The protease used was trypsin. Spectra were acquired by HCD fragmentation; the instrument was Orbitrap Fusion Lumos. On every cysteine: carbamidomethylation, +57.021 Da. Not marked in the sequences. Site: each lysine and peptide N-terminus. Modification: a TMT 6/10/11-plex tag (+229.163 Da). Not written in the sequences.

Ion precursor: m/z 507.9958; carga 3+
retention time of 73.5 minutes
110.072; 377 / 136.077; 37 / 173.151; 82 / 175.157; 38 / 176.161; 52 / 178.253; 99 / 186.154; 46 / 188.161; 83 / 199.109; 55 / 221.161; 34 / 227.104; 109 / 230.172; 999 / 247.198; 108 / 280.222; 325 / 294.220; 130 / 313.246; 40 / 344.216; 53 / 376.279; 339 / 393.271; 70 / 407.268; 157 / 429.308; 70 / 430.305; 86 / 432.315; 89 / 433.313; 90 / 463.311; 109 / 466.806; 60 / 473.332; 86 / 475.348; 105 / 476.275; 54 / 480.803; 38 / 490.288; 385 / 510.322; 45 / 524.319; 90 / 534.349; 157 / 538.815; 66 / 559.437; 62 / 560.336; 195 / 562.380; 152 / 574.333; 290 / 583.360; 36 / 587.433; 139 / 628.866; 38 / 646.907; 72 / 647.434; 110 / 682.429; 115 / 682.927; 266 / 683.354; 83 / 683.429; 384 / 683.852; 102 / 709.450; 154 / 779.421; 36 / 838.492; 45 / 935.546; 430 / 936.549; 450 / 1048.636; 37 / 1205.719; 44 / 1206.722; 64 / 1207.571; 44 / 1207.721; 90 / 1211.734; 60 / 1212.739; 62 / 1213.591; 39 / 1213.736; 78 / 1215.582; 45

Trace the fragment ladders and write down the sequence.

The precursor's neutral mass is 1520.966 Da, given m/z 507.9958 and charge 3+.

The y ladder begins at 19.018 (water plus a proton) and is read from the C-terminus:
y1 376.279: +357.261 = K(+229.16)
y2 475.348: +99.069 = V
y3 562.380: +87.032 = S
y4 709.450: +147.070 = F
y5 838.492: +129.042 = E
y6 935.546: +97.054 = P
MH+ exceeds the last y ion by 586.43, corresponding to K(+229.16) with the terminal +229.16

The sequence assigned to this spectrum is KPEFSVK, and its computed mass is 1520.953 Da.

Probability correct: 0.99
Peak identities:
intact tag: 230.172
b1(2+): 294.220
y1: 376.279
b3(2+): 407.268
y2: 475.348
b4(2+): 480.803
b5(2+): 524.319
a1: 559.437
y3: 562.380
b1: 587.433
y4: 709.450
y5: 838.492
y6: 935.546
y6 13C: 936.549